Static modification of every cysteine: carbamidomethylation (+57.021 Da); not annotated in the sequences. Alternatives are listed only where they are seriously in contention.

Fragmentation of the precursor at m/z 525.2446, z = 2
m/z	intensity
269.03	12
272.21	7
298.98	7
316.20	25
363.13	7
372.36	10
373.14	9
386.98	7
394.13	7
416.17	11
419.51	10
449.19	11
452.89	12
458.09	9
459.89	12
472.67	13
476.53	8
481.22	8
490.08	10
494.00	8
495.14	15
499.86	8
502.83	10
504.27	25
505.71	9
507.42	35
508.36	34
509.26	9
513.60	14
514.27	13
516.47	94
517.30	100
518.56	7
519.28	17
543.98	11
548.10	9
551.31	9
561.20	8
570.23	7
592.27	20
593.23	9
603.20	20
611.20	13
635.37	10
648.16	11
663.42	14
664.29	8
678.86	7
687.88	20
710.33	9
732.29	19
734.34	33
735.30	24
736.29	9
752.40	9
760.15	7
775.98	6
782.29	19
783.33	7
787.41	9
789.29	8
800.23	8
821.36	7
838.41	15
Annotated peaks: 363.13 = y(3) +MGR, 592.27 = y(5) +QT, 663.42 = y(6) +A, 734.34 = y(7) +A, 316.20 = b(2) +WE, 458.09 = b(4) +AA, 516.47 = p-H2O(2+), 593.23 = y(5) 13C, 664.29 = y(6) 13C
Leading candidate: WEAAQTMGR
How sure: highly likely, 90%
Alternative assignments: -
Elemental formula: C44H68N14O14S | Error: -1.3 ppm | Share of listed intensity explained: 23% | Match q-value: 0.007 | Taxon: Ceratopteris richardii | Residues the ladder does not order: W1-E2, Q5-T6, M7-R9

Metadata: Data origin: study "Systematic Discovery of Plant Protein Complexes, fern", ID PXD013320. Biological source: Ceratopteris richardii. Experimental condition: run type: fraction series; material: frond extract; extract: native extract, size exclusion chromatography. The digesting enzyme was trypsin. Mass spectrometer used: Orbitrap Fusion. Expect fragment mass errors of up to 0.5 m/z.